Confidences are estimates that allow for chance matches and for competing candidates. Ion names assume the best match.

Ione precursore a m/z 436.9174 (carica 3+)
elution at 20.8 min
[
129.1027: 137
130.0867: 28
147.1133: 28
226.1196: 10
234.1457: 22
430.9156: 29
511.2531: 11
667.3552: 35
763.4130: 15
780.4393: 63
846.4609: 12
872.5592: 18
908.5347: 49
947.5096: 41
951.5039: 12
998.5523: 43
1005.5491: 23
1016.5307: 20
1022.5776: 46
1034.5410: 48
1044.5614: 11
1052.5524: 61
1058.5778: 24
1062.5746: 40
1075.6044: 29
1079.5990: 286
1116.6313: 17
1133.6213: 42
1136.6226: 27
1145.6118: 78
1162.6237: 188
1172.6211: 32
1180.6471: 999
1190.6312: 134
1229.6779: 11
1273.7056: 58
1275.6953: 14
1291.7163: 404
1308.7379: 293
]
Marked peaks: y(10) 1180.6471, prec 1308.7379, y(9) 1079.5990, y(1)-H2O 129.1027, b(10)-NH3 1145.6118, y(6) 780.4393, y(7) 908.5347, y(8) 1022.5776, y(9)-NH3 1062.5746, y(5) 667.3552, prec-H2O^3 430.9156, b(9) 1075.6044, y(1)-NH3 130.0867, y(1) 147.1133, b(9)-NH3 1058.5778, y(8)-NH3 1005.5491, y(2) 234.1457, y(6)-NH3 763.4130, y(4) 511.2531
Best candidate: KTGNKIRYNSK
Probability: 99%
Competing matches: none
Modified residues: none
Molecular formula: C56H97N19O17
Share of listed intensity explained: 65%
Measured neutral mass: 1307.730 Da
Order taken from the database: Y8-N9

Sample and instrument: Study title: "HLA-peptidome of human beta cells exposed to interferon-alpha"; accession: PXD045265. Source organism: Homo sapiens. No protease step here; the peptides were measured undigested. These spectra were measured on Q Exactive HF.